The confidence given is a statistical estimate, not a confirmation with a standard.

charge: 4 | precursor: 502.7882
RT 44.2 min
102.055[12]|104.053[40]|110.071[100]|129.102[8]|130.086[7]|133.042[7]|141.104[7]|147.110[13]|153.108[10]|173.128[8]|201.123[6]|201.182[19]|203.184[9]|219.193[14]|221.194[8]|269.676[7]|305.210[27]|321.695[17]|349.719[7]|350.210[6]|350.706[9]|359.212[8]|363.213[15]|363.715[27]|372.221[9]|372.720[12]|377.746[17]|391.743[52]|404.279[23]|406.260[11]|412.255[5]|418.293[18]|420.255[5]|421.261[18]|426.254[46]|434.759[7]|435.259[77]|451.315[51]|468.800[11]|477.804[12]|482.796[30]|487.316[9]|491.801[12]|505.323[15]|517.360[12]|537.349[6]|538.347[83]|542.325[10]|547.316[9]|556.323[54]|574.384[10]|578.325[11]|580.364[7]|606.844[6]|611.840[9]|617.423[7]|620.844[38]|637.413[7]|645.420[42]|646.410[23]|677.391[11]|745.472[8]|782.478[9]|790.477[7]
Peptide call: [+304.2054]-VLGAHSLEEMVSK[+304.2054] (99%)
PTMs: an iTRAQ 8-plex tag on the N-terminus and an iTRAQ 8-plex tag on K13
Share of listed intensity explained: 64%
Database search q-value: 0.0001
Stretches of unproven order: none
Fragment annotation:
102.055  imm(E)
104.053  imm(M)
110.071  imm(H)
173.128  internal-SL-CO
201.123  internal-SL
269.676  y2^2
305.210  tag ion
391.743  b5^2
404.279  b1
426.254  b6-H2O^2
435.259  b6^2
451.315  y1
482.796  b7-H2O^2
491.801  b7^2
517.360  b2
538.347  y2
547.316  b8-H2O^2
556.323  b8^2
574.384  b3
611.840  b9-H2O^2
617.423  a4
620.844  b9^2
637.413  y3
645.420  b4
782.478  b5

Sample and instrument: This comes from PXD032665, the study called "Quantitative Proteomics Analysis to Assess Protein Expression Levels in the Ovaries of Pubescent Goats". This one is from Capra hircus. Sample details: strain: Anhui white goat; material: ovary; itraq mix: prepubertal and pubertal ovaries. Cleaved with trypsin. Instrument: Q Exactive HF.